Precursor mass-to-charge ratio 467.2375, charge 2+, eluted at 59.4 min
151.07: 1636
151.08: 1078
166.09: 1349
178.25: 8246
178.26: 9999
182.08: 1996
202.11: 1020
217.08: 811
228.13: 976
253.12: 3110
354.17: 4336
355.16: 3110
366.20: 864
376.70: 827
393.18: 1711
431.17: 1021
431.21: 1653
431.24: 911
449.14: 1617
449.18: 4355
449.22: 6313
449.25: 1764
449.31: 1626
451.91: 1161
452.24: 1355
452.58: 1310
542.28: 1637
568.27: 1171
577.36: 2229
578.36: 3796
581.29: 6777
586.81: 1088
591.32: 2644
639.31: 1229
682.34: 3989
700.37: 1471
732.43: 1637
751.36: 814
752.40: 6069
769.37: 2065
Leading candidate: NLDPGAALY (highly likely, 90%)
Mods: none
Elemental formula: C42H64N10O14
Calculated monoisotopic mass: 932.4603 Da
Matched intensity: 15%
Backbone bonds with an ion: 5 of 8
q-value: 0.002
From protein: BarH-like 1 homeobox protein (BARHL1, Q9BZE3)
Location: 270-278
Order not shown by the fragments: N1-L2, P4-A6
Fragment assignments: 182.08 is y1 | 228.13 is b2 | 366.20 is y3 | 568.27 is b6 | 591.32 is y6 | 639.31 is b7 | 752.40 is b8
Likely co-fragmented peptide: SEGPPLTSF, 2+, precursor 467.73. Ions: 166.09 is y1 | 217.08 is b2 | 253.12 is y2 | 354.17 is y3 | 581.29 is b6 | 682.34 is b7 | 769.37 is b8

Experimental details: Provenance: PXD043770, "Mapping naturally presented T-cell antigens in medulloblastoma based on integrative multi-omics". Origin (species): Homo sapiens. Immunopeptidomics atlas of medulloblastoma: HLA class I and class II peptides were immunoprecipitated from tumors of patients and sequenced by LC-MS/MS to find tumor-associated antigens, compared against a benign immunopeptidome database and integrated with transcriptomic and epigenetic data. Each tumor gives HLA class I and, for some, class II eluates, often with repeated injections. Recorded for this sample: material: brain tumor tissue; clinical group: medulloblastoma; extract: HLA class I immunoprecipitation (W6/32). Keep in mind that nobody digested this sample with a protease before measuring it. Spectra from Orbitrap Fusion Lumos, fragmentation method CID.